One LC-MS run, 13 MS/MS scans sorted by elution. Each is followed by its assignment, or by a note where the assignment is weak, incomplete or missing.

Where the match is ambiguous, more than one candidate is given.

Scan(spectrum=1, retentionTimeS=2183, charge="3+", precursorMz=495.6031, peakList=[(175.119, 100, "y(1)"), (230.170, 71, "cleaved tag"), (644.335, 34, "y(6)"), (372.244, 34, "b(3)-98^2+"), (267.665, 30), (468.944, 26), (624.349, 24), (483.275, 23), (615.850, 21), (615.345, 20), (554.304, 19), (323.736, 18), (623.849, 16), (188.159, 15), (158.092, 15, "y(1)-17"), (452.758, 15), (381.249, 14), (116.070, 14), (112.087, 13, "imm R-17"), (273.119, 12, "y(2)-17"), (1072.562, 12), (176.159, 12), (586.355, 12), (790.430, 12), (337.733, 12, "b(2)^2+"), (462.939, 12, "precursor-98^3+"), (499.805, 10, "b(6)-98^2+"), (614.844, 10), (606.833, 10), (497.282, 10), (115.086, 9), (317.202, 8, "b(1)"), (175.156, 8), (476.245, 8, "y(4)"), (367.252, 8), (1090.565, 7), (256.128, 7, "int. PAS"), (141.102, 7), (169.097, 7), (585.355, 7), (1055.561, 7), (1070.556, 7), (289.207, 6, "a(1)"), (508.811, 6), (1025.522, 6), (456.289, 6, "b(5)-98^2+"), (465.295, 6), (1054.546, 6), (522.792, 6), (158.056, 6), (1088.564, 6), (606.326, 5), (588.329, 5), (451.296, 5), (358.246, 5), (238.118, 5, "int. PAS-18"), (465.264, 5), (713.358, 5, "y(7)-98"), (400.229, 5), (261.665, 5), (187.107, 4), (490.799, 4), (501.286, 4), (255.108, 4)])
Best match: [TMT6plex]-SK[TMT6plex]S[Phospho]PASVDR 99%
Bonds covered: 5 of 8
Residues the ladder does not order: P4-A5, S6-D8

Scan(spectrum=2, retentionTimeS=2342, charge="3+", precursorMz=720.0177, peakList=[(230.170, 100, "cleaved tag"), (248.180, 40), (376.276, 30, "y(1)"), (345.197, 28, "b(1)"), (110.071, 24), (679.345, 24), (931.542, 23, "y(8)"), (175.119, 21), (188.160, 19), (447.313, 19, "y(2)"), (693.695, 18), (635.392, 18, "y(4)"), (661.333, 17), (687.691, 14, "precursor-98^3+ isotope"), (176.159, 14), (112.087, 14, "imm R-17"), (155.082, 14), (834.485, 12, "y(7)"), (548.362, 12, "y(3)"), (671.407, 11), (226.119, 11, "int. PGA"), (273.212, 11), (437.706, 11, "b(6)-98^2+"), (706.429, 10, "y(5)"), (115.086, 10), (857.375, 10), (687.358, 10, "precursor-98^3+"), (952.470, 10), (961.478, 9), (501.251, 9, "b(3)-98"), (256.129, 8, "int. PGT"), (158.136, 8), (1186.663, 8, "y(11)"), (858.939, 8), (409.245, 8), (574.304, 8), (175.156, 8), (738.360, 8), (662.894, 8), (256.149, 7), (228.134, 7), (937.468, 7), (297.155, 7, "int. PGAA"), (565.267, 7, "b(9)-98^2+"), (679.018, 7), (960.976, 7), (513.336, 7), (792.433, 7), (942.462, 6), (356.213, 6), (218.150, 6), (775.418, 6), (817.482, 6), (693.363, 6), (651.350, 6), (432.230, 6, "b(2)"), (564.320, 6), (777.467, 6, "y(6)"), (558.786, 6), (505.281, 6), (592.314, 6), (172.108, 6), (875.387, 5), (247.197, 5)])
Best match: [TMT6plex]-DSS[Phospho]C[Carbamidomethyl]GRPGTPGAASTAK[TMT6plex] 85%; else [TMT6plex]-DSSC[Carbamidomethyl]GRPGT[Phospho]PGAASTAK[TMT6plex] 10%
Too few site-determining ions to place the modification firmly.
Bonds covered: 11 of 16
Residues the ladder does not order: S3-R6, P7-T9

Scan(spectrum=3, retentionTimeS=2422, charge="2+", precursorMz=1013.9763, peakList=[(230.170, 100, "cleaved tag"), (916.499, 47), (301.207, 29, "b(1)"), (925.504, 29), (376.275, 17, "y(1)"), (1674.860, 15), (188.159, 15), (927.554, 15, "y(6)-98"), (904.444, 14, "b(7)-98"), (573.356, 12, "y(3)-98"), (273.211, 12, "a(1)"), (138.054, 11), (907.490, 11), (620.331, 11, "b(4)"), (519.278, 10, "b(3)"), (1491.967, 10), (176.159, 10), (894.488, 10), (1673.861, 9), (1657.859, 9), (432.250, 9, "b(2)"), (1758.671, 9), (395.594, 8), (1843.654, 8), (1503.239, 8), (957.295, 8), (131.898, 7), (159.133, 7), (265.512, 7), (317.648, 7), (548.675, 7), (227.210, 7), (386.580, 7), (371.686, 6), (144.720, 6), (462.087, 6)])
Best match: [TMT6plex]-AMSTSQS[Phospho]PTRS[Phospho]QK[TMT6plex] 55%; else [TMT6plex]-AMSTSQS[Phospho]PT[Phospho]RSQK[TMT6plex] 20%; else [TMT6plex]-AMSTS[Phospho]QSPTRS[Phospho]QK[TMT6plex] 15%; else [TMT6plex]-AMSTS[Phospho]QSPT[Phospho]RSQK[TMT6plex] 5%
Too few site-determining ions to place the modification firmly.

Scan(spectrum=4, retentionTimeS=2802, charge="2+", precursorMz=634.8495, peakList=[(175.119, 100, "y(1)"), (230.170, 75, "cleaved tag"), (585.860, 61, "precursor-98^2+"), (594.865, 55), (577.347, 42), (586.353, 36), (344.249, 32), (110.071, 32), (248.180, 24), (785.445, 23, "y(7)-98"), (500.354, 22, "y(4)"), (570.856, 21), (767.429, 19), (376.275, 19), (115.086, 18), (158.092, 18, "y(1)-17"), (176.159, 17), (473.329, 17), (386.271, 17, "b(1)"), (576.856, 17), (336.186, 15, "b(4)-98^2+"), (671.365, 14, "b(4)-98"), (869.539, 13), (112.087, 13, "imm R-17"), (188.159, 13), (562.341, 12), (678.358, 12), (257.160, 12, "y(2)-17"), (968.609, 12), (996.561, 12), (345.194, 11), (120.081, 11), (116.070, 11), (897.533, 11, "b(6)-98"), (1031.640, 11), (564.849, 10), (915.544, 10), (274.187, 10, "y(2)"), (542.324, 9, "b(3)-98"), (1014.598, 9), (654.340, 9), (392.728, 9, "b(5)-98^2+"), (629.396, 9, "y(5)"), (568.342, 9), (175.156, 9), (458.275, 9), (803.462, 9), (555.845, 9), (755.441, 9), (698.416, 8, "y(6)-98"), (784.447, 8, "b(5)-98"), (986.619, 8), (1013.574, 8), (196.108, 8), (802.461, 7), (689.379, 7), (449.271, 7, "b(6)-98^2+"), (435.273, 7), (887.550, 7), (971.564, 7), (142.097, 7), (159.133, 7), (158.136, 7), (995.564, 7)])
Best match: [TMT6plex]-RSS[Phospho]ELLVR 85%; else [TMT6plex]-RS[Phospho]SELLVR 10%
Too few site-determining ions to place the modification firmly.
Bonds covered: 5 of 7
Residues the ladder does not order: S2-S3

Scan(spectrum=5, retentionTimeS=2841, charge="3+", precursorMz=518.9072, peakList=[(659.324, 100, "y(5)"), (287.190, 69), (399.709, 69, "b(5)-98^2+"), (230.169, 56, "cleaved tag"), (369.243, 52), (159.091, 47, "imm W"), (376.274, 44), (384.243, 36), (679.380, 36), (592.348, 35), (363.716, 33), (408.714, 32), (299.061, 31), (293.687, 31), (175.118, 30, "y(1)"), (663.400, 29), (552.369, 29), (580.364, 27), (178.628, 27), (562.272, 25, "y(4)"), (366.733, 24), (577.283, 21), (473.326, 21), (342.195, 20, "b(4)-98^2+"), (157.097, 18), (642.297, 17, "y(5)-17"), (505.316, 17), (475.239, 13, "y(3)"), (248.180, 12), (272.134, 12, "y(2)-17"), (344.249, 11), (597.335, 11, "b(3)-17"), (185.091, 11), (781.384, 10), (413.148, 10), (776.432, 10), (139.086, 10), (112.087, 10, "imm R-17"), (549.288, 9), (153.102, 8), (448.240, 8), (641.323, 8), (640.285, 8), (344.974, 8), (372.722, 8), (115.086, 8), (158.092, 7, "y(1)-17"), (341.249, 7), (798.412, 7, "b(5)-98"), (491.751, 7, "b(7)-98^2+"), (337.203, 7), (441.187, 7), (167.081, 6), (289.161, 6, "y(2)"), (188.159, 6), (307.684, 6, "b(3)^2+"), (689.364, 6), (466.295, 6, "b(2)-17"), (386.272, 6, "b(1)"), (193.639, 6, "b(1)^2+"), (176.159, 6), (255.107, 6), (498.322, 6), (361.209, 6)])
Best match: [TMT6plex]-RPMS[Phospho]DPSWNR 99%
Bonds covered: 7 of 9
Residues the ladder does not order: P2-M3, S4-D5

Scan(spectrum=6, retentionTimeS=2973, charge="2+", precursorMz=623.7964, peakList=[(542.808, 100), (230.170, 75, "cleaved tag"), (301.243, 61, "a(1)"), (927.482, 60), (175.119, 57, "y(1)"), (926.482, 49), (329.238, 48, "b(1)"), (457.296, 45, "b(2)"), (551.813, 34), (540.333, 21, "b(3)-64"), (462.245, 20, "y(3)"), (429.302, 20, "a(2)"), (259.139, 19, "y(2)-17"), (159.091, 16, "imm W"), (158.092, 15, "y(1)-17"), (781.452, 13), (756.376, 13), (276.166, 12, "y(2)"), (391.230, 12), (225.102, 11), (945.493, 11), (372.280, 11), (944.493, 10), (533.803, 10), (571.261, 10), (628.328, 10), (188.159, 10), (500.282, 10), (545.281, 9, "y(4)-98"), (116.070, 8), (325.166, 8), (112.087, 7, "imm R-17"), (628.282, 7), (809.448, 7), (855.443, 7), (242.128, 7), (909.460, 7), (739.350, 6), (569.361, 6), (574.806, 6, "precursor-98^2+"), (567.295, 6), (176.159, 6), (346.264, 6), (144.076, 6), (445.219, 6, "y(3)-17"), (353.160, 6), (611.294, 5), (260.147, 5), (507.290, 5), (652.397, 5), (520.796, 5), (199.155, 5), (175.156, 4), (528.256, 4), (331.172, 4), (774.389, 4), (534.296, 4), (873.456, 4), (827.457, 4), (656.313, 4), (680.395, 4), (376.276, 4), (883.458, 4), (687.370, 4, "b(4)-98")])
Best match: [TMT6plex]-VQM[Oxidation]T[Phospho]WTR 99%
Bonds covered: 5 of 6
Residues the ladder does not order: M3-T4

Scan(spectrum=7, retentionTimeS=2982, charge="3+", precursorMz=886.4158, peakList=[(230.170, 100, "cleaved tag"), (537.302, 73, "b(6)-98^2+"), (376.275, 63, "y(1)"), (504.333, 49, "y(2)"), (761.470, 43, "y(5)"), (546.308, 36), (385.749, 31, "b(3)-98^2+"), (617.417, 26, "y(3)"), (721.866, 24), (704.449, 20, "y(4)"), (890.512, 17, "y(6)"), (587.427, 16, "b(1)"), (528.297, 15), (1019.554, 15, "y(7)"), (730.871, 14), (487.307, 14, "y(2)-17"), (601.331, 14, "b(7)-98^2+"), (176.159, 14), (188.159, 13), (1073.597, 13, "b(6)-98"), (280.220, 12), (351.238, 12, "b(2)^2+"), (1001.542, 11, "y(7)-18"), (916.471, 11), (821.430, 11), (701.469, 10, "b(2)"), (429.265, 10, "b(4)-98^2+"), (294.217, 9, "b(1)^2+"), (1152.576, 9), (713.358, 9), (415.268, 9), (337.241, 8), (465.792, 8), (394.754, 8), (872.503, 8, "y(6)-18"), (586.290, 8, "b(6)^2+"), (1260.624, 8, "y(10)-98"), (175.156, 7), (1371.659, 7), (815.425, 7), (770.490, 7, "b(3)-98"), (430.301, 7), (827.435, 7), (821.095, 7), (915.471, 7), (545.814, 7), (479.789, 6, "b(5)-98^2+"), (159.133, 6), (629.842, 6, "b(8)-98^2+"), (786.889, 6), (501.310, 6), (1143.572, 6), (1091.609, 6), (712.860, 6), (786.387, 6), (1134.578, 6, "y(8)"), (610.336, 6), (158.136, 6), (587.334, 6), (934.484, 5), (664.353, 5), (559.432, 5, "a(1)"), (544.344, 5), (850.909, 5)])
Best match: [TMT6plex]-K[TMT6plex]NS[Phospho]STDQGS[Phospho]DEEGSLQK[TMT6plex] 80%; else [TMT6plex]-K[TMT6plex]NSS[Phospho]TDQGS[Phospho]DEEGSLQK[TMT6plex] 15%
Too few site-determining ions to place the modification firmly.

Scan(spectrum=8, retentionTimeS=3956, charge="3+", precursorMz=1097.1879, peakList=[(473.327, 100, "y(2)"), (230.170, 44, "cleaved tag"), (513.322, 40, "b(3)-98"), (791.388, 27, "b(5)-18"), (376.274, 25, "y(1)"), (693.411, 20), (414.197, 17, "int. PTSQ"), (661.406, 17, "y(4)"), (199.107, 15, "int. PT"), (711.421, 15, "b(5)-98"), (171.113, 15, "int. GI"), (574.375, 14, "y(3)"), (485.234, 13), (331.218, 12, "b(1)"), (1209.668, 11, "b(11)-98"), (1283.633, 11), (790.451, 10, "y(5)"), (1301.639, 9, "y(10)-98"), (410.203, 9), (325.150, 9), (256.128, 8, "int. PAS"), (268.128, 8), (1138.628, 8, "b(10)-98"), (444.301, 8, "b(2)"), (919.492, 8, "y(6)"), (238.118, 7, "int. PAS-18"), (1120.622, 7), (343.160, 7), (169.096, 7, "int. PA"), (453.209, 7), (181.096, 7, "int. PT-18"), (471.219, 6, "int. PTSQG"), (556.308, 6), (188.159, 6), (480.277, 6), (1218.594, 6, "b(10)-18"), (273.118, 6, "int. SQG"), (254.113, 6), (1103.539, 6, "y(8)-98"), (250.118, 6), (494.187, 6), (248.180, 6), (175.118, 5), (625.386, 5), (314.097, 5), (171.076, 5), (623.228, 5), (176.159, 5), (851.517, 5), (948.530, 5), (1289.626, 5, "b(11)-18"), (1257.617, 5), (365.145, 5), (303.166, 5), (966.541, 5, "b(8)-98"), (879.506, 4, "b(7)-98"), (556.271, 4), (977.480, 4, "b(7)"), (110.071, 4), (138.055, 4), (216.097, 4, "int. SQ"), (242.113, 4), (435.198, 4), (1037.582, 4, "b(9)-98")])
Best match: [TMT6plex]-TLS[Phospho]PTPASATAPTSQGIPTS[Phospho]DEESTPK[TMT6plex] 75%; else [TMT6plex]-TLS[Phospho]PTPASATAPTSQGIPT[Phospho]SDEESTPK[TMT6plex] 10%; else [TMT6plex]-TLS[Phospho]PTPASATAPTS[Phospho]QGIPTSDEESTPK[TMT6plex] 5%; else [TMT6plex]-TLS[Phospho]PTPASATAPT[Phospho]SQGIPTSDEESTPK[TMT6plex] 5%
Too few site-determining ions to place the modification firmly.

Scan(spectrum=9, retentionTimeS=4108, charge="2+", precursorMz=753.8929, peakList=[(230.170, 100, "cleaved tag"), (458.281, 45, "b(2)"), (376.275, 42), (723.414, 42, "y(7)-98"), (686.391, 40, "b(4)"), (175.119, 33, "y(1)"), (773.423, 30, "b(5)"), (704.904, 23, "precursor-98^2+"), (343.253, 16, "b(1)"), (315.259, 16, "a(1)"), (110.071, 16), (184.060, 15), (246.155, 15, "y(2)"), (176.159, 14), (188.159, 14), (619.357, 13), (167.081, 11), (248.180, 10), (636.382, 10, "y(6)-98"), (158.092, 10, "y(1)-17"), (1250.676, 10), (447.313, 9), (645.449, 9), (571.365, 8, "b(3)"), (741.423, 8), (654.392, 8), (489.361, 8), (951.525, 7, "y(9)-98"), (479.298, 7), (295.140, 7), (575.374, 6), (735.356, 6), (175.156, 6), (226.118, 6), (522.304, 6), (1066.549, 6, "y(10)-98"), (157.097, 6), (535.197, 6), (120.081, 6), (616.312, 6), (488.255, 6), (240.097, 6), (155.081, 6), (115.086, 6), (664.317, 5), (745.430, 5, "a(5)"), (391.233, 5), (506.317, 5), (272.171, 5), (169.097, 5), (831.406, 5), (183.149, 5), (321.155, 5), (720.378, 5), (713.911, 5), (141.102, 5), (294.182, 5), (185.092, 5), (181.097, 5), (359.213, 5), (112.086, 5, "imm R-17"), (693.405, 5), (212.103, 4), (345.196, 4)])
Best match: [TMT6plex]-LDIDSPPIT[Phospho]AR 90%; else [TMT6plex]-LDIDS[Phospho]PPITAR 10%
Too few site-determining ions to place the modification firmly.
Bonds covered: 7 of 10
Residues the ladder does not order: P6-T9

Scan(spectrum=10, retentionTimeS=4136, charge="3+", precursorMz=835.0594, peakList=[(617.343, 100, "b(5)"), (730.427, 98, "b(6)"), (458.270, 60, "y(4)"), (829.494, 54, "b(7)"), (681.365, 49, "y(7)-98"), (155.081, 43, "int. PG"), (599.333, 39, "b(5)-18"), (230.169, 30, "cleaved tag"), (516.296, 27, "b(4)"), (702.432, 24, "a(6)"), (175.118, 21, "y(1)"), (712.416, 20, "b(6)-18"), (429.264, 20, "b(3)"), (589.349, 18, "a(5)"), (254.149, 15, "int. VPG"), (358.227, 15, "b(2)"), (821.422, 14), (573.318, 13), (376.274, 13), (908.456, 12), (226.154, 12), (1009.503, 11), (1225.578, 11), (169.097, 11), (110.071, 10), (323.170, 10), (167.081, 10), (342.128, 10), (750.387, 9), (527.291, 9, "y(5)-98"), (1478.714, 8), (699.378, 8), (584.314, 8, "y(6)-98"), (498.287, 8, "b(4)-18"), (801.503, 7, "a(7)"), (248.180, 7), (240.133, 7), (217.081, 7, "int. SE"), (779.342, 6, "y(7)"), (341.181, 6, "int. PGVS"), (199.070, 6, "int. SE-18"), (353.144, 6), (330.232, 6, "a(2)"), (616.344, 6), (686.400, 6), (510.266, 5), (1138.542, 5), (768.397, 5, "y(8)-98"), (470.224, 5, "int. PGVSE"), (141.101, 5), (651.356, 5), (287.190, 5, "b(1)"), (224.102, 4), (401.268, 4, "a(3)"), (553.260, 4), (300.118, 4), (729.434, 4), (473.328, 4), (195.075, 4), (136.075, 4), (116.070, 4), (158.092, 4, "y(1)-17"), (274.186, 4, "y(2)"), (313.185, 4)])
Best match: [TMT6plex]-GAASTLVPGVSETS[Phospho]ASPGS[Phospho]PSVR 40%; else [TMT6plex]-GAASTLVPGVSET[Phospho]SASPGS[Phospho]PSVR 25%; else [TMT6plex]-GAASTLVPGVS[Phospho]ETSASPGS[Phospho]PSVR 20%; else [TMT6plex]-GAASTLVPGVSETSAS[Phospho]PGS[Phospho]PSVR 10%
Too few site-determining ions to place the modification firmly.

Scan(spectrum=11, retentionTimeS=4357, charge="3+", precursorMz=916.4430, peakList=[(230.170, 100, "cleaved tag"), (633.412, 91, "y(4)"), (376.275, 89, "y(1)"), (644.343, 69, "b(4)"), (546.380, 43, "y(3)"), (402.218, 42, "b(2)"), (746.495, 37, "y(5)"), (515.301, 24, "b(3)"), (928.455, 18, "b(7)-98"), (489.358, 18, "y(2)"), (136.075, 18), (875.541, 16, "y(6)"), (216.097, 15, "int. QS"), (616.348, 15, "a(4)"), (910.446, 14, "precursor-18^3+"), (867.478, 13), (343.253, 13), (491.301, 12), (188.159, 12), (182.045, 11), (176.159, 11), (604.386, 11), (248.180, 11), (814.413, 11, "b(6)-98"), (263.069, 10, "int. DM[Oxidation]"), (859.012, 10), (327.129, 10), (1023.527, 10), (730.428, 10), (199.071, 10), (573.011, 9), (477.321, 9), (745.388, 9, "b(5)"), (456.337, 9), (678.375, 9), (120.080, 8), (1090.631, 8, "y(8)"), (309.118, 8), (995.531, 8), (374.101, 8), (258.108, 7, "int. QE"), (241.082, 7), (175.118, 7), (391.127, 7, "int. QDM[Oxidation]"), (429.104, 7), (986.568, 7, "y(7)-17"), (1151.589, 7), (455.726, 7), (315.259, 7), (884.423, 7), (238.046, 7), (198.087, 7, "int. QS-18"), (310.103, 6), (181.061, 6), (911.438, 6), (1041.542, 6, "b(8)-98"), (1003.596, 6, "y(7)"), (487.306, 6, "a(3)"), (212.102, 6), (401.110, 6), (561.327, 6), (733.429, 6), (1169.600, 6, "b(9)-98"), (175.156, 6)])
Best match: [TMT6plex]-GDLETS[Phospho]NLQDM[Oxidation]QSQEISGLK[TMT6plex] 95%
Bonds covered: 12 of 19
Residues the ladder does not order: G1-D2, S6-Q12

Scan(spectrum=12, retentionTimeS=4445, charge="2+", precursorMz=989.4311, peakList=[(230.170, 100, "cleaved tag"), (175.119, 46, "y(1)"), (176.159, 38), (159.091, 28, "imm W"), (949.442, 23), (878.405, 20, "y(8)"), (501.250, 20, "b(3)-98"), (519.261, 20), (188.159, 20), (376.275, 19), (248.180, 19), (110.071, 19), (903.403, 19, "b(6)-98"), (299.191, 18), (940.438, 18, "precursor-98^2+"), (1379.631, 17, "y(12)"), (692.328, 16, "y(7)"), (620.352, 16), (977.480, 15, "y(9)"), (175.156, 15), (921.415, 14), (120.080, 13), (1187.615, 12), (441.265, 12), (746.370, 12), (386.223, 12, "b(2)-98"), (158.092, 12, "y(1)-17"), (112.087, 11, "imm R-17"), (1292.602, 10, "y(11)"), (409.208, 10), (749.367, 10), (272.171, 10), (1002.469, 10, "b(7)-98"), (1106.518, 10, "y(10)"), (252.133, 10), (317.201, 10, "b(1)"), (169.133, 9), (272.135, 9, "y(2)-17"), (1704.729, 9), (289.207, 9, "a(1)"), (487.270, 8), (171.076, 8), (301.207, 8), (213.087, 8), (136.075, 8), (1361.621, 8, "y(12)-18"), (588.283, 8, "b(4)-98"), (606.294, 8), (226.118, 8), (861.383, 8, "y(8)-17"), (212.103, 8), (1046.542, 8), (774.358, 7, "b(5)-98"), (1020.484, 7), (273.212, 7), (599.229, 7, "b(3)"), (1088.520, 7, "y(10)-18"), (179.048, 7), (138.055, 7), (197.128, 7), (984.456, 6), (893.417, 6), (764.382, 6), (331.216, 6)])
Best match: [TMT6plex]-SS[Phospho]DSWEVWGSASTNR 60%; else [TMT6plex]-S[Phospho]SDSWEVWGSASTNR 20%; else [TMT6plex]-SSDS[Phospho]WEVWGSASTNR 20%
Too few site-determining ions to place the modification firmly.

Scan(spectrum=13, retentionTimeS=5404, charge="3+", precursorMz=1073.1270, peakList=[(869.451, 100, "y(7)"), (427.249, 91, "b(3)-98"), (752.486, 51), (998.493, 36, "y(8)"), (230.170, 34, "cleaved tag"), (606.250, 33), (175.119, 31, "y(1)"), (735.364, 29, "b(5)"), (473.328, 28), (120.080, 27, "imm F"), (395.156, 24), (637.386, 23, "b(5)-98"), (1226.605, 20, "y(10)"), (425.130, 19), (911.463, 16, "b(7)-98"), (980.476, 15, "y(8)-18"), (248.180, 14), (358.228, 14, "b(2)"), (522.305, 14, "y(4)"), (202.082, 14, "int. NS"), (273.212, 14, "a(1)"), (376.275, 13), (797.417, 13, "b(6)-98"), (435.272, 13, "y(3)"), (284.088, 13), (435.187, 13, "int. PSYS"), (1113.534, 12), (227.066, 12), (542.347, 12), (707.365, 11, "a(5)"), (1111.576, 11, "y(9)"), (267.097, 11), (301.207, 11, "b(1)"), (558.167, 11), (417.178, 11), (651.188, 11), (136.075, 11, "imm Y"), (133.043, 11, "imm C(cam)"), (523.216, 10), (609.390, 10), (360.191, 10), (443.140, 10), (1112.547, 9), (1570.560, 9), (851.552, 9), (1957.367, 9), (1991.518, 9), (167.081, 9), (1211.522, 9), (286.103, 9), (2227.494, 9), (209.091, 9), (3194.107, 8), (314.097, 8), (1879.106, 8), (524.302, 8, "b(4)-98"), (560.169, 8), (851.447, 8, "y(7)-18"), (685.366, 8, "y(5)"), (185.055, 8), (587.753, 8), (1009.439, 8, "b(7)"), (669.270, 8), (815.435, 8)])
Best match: [TMT6plex]-AGS[Phospho]PLC[Carbamidomethyl]NSNLQDS[Phospho]EEDIEPSYSLFR 80%; else [TMT6plex]-AGS[Phospho]PLC[Carbamidomethyl]NS[Phospho]NLQDSEEDIEPSYSLFR 15%
Too few site-determining ions to place the modification firmly.

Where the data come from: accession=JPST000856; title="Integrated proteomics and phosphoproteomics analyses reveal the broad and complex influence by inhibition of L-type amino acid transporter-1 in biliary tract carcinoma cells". This one is from Homo sapiens. Digestion protease: trypsin. Instrument = Q Exactive.